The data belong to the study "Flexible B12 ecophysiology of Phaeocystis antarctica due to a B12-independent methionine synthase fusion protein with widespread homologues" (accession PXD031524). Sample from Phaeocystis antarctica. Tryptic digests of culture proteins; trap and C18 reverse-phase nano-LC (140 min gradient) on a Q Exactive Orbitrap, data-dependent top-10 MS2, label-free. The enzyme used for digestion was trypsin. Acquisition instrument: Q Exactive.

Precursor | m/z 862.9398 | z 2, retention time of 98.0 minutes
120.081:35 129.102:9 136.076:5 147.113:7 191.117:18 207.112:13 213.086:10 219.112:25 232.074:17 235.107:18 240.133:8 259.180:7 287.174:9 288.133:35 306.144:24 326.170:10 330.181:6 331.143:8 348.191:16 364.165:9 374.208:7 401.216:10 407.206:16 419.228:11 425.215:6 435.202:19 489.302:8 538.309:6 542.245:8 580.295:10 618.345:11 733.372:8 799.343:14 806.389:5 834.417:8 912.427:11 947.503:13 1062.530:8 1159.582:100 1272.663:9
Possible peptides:
#1 AFSFLPDLTDEQITK [99%]
Theoretical neutral mass: 1723.8669 Da; Precursor error: -1.1 ppm; Bond coverage: 11 of 14; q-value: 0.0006; Precursor neutral mass: 1723.865 Da; Cleavage: one end was not made by the enzyme
Ions assigned:
mz,ion
1159.582,y10+
288.133,b3-H2O+
120.081,immonium F
219.112,b2+
306.144,b3+
435.202,b4-H2O+
191.117,a2+
235.107,FS internal
348.191,SFL internal
947.503,y8+
207.112,FS-CO internal
618.345,y5+
213.086,PD internal
580.295,y10++
326.170,LPD internal
1272.663,y11+
129.102,y1-H2O+
489.302,y4+
1062.530,y9+
834.417,y7+
542.245,PDLTD internal
733.372,y6+
147.113,y1+
330.181,SFL-H2O internal